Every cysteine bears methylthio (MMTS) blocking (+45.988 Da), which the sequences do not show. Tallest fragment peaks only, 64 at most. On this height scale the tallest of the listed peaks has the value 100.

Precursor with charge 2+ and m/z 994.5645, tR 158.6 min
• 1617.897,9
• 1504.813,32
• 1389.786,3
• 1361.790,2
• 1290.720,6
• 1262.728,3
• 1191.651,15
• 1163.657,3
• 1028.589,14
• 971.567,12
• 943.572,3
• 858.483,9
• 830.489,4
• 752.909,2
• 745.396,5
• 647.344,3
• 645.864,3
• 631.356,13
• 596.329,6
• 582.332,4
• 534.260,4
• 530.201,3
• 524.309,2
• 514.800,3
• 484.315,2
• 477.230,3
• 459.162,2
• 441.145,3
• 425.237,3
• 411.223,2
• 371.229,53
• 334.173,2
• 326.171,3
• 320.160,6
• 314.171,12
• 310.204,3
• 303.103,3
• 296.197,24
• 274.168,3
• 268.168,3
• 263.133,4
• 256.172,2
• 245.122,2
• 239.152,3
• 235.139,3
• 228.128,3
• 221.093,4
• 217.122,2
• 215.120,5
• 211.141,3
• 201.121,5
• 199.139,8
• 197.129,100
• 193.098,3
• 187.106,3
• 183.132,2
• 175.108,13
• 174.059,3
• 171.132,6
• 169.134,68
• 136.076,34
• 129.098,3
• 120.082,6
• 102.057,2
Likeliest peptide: VRLFDNILGYVVDIPVVG - 99%
Calculated mass: 1987.1142 Da; Mass error: +0.1 ppm; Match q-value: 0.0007
Identified fragments:
| m/z | ion |
|---|---|
| 120.082 | imm(F) |
| 136.076 | imm(Y) |
| 169.134 | internal PV-CO |
| 175.108 | y2 |
| 193.098 | internal GY-CO |
| 197.129 | internal PV |
| 221.093 | internal GY |
| 239.152 | b2-NH3 |
| 296.197 | internal PVV |
| 314.171 | internal VVD |
| 320.160 | internal GYV |
| 326.171 | internal DIP |
| 334.173 | internal LGY |
| 371.229 | y4 |
| 425.237 | internal VDIP |
| 477.230 | internal YVVD |
| 484.315 | y5 |
| 514.800 | b9²⁺ |
| 596.329 | b10²⁺ |
| 631.356 | b5 |
| 645.864 | b11²⁺ |
| 745.396 | b6 |
| 752.909 | b13²⁺ |
| 830.489 | a7 |
| 858.483 | b7 |
| 943.572 | a8 |
| 971.567 | b8 |
| 1028.589 | b9 |
| 1163.657 | a10 |
| 1191.651 | b10 |
| 1262.728 | a11 |
| 1290.720 | b11 |
| 1361.790 | a12 |
| 1389.786 | b12 |
| 1504.813 | b13 |
| 1617.897 | b14 |

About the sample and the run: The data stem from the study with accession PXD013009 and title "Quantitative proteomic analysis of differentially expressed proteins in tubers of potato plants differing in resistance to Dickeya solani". Species of origin: Solanum tuberosum. Conditions of this sample: material: tuber tissue. The protease here was trypsin. Acquisition instrument: Q Exactive.